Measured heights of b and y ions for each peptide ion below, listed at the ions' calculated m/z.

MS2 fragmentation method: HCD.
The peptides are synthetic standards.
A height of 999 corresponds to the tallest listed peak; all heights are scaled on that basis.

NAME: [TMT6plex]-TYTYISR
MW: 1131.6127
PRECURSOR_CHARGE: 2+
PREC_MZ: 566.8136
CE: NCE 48
mass/charge	abundance	assignment
175.119	999	y1
262.151	210	y2
331.218	529	b1
375.235	110	y3
494.281	589	b2
538.298	80	y4
595.329	849	b3
639.346	70	y5
758.392	150	b4
802.409	60	y6
871.476	10	b5
END

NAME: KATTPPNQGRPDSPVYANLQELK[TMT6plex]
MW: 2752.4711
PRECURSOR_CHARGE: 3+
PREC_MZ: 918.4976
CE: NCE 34
mass/charge	abundance	assignment
200.139	20	b2
376.276	440	y1
489.360	270	y2
596.340	70	b6
618.402	180	y3
632.326	999	b12^2
675.842	100	b13^2
702.408	20	y10^2
746.461	160	y4
773.902	100	b15^2
855.434	90	b16^2
859.545	80	y5
890.952	70	b17^2
947.974	140	b18^2
958.526	20	y15^2
973.588	100	y6
1004.516	60	b19^2
1022.555	20	y16^2
1044.625	80	y7
1051.564	10	b10
1068.545	50	b20^2
1128.103	40	y18^2
1133.067	90	b21^2
1176.629	280	y19^2
1189.609	40	b22^2
1207.688	60	y8
1227.153	70	y20^2
1263.644	80	b12
1277.677	20	y21^2
1403.810	60	y10
1490.842	150	y11
1546.797	10	b15
1702.921	30	y13
END

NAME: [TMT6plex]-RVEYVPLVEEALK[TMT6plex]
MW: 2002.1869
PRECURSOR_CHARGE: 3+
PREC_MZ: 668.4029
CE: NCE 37
mass/charge	abundance	assignment
193.639	20	b1^2
245.184	30	y2^2
307.695	190	b3^2
376.276	709	y1
386.271	20	b1
389.226	210	b4^2
438.761	460	b5^2
485.340	10	b2
487.287	999	b6^2
489.360	569	y2
543.829	889	b7^2
560.397	589	y3
564.347	30	y8^2
593.363	340	b8^2
614.382	110	b3
657.885	420	b9^2
689.440	460	y4
722.406	280	b10^2
757.924	80	b11^2
777.446	220	b4
814.466	20	b12^2
818.482	599	y5
876.514	490	b5
917.551	320	y6
973.567	20	b6
1030.635	80	y7
1086.651	320	b7
1127.687	100	y8
1185.719	70	b8
1314.762	40	b9
1443.804	10	b10
1514.842	10	b11
END

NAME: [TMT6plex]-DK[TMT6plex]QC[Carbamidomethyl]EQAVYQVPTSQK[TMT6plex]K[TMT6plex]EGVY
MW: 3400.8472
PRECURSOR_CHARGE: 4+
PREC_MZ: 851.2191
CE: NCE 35
mass/charge	abundance	assignment
345.197	150	b1
351.731	40	b2^2
415.760	70	b3^2
495.776	80	b4^2
532.312	20	y10^3
560.297	290	b5^2
591.368	20	y6^2
624.326	749	b6^2
655.398	30	y7^2
659.845	999	b7^2
698.914	80	y8^2
702.455	20	b2
709.379	729	b8^2
749.438	40	y9^2
790.911	280	b9^2
797.964	659	y10^2
824.472	80	y5
830.514	20	b3
847.498	230	y11^2
854.940	350	b10^2
904.474	100	b11^2
911.527	50	y12^2
993.059	110	y13^2
1019.893	10	y20^3
1042.593	50	y14^2
1078.112	20	y15^2
1119.587	30	b5
1181.729	20	y6
1247.645	20	b6
1318.683	40	b7
1396.820	20	y8
1417.751	30	b8
1594.921	110	y10
END